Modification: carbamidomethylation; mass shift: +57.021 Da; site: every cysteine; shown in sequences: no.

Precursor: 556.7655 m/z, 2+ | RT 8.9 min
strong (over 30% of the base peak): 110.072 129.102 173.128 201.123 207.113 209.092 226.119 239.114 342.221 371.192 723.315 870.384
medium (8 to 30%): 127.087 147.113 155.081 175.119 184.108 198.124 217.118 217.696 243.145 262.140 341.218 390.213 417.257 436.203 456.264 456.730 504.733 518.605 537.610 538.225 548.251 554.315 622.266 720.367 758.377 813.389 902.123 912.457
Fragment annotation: 147.113 = y1 | 262.140 = y2 | 436.203 = y4 | 622.266 = y6 | 723.315 = y7 | 870.384 = y8 | 243.145 = b2 | 390.213 = b3 | 129.102 = y1-H2O | 226.119 = b2-NH3 | 548.251 = precursor-NH3 2+
Proposed peptide: NKFTADSSDK
Reliability: confident
Monoisotopic mass: 1111.5146 Da | Bond coverage: 6 of 9 | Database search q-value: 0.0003 | Protein: Heat shock protein 90 (A0A0F7SUB3) | Location: 594-603 | Organism: Phaffia rhodozyma | Measured neutral mass: 1111.516 Da

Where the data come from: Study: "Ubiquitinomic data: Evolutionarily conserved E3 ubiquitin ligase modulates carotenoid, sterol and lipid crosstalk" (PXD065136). Sampled organism(s): Phaffia rhodozyma. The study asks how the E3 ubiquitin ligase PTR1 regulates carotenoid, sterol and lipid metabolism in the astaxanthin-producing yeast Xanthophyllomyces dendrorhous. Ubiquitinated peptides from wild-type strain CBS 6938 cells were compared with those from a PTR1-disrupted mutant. Sample conditions: strain: CBS 6938; material: cells; time: 12 h culture; extract: K-ε-GG ubiquitin remnant peptide enrichment. Protein digestion was performed with trypsin. Instrument = Q Exactive HF-X; fragmentation = HCD.